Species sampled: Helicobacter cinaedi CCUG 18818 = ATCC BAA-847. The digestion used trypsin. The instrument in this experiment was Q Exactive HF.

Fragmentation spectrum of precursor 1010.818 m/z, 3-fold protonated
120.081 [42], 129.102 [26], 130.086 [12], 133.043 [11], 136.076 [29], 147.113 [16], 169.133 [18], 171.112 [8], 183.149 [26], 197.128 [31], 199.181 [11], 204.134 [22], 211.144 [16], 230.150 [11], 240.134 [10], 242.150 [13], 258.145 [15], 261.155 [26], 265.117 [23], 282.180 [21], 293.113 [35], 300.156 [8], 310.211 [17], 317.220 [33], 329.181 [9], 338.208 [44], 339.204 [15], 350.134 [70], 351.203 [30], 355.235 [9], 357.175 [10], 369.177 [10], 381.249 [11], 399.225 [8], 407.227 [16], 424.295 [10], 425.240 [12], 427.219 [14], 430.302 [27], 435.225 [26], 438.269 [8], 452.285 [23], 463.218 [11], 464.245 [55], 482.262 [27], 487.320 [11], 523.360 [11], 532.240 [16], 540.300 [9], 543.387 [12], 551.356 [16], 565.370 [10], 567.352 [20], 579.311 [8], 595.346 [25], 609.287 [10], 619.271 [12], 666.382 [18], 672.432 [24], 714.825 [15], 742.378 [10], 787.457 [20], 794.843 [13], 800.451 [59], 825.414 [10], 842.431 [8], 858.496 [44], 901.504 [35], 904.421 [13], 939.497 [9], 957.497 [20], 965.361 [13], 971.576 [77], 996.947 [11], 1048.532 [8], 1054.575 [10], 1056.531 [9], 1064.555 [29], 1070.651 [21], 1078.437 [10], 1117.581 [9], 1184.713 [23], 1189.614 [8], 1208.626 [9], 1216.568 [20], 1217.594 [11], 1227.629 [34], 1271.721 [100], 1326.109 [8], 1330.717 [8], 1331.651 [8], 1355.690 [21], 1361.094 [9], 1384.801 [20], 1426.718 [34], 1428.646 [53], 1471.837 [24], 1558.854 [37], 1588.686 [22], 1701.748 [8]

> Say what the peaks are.
- 147.11: y1 +K
- 204.13: y2 +G
- 351.20: y3 +F
- 579.31: y5 +DI
- 742.38: y6 +Y
- 1056.53: y9 +GKE
- 1216.57: y10 +C[Carbamidomethyl]
- 1428.65: y12 +PD
- 714.83: y12²⁺
- 1588.69: y13 +C[Carbamidomethyl]
- 794.84: y13²⁺
- 1701.75: y14 +I
- 996.95: y17²⁺ +SGF
- 197.13: b2 +VP
- 310.21: b3 +I
- 381.25: b4 +A
- 438.27: b5 +G
- 551.36: b6 +L
- 129.10: y1-H2O
- 130.09: y1-NH3
- 169.13: a2
- 523.36: a6
- 242.15: internal IAG
- 282.18: internal PIA
- 339.20: internal PIAG
- 355.24: internal IAGL
- 357.18: internal IEN
- 452.29: internal PIAGL
- 565.37: internal PIAGLI
- 120.08: immonium F
- 133.04: immonium C(cam)
- 136.08: immonium Y

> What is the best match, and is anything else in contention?
VPIAGLIENMSGFIC[Carbamidomethyl]PDC[Carbamidomethyl]GKEYDIFGK - high

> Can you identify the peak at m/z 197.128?
The signal at m/z 197.128 corresponds to b2, namely the first 2 residues (VP), charge 1+.

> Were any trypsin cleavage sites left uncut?
1 left uncut: after K20.